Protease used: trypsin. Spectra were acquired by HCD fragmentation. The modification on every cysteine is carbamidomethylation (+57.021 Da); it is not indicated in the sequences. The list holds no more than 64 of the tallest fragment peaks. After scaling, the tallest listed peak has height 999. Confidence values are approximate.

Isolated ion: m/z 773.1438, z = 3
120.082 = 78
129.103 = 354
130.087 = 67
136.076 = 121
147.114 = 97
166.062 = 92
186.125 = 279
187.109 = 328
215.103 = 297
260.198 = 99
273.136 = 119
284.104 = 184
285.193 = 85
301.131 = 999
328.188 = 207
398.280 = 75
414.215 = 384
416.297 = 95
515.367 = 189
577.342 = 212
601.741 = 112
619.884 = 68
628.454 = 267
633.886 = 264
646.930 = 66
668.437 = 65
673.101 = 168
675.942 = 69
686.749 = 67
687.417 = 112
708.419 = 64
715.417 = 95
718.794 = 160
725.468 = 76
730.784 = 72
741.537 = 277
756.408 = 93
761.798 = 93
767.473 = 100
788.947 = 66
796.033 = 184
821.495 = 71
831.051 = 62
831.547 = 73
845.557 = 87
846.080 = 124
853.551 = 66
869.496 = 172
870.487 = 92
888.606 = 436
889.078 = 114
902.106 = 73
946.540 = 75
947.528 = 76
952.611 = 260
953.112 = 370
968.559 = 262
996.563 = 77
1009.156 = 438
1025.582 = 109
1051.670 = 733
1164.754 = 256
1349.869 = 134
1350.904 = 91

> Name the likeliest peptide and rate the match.
YHLKDVIVGKIYFLLVRIK (99%)

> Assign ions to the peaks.
ion	m/z
imm. F	120.082
y1-H2O	129.103
y1-NH3	130.087
imm. Y	136.076
y1	147.114
internal GK	186.125
internal DV-CO	187.109
internal DV	215.103
y2	260.198
a2	273.136
internal VGK	285.193
b2	301.131
internal DVI	328.188
internal IVGK	398.280
b3	414.215
y3	416.297
y4	515.367
b10 2+	577.342
y5	628.454
b11 2+	633.886
y10 2+	646.930
y17 3+	673.101
b12 2+	715.417
y18 3+	718.794
y6	741.537
b6	756.408
precursor-NH3 3+	767.473
b13 2+	788.947
y14 2+	831.051
y14 2+ 13C	831.547
b7	869.496
y7	888.606
y16 2+	952.611
y16 2+ 13C	953.112
b8	968.559
y17 2+	1009.156
b9	1025.582
y8	1051.670
y9	1164.754
y11	1349.869